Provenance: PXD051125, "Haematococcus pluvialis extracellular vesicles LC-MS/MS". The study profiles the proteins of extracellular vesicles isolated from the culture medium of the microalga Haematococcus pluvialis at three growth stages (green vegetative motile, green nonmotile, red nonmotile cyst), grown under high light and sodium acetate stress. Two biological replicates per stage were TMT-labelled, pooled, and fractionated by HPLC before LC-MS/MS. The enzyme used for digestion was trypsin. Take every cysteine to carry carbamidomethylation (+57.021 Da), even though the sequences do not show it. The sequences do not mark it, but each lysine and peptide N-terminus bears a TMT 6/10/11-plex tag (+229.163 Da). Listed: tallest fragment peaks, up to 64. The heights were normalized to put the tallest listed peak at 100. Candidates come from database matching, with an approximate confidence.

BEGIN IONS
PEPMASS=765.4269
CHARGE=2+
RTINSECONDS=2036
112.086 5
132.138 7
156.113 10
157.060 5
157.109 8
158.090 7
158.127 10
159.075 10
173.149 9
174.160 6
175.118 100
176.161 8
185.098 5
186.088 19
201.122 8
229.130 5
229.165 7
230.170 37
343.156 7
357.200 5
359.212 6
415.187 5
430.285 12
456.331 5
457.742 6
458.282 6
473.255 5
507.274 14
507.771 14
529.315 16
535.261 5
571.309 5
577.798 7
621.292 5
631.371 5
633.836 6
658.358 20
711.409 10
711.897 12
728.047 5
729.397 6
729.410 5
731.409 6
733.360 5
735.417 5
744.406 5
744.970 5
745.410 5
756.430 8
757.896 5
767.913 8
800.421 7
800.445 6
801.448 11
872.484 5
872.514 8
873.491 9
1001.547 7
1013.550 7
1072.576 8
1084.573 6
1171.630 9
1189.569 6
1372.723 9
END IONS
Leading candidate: EVAEAANVASLAR
Chance of being right: 0.99
PTMs: only the fixed ones; Chemical formula: C62[13C]4H113N18[15N]O22; Mass error: -1.3 ppm; Share of listed intensity explained: 56%
Matched peaks: 175.12 y1; 801.45 y8; 872.48 y9; 1001.55 y10; 1072.58 y11; 359.21 b1; 458.28 b2; 529.32 b3; 658.36 b4; 729.40 b5; 800.45 b6; 1013.55 b8; 1084.57 b9; 1171.63 b10; 157.11 y1-H2O; 158.09 y1-NH3; 229.13 y2-NH3; 357.20 y7-NH3^2+; 430.29 a2; 756.43 precursor-H2O^2+; 159.08 internal-AS; 186.09 internal-AN; 201.12 internal-SL; 112.09 R-NH3 immonium; 230.17 cleaved tag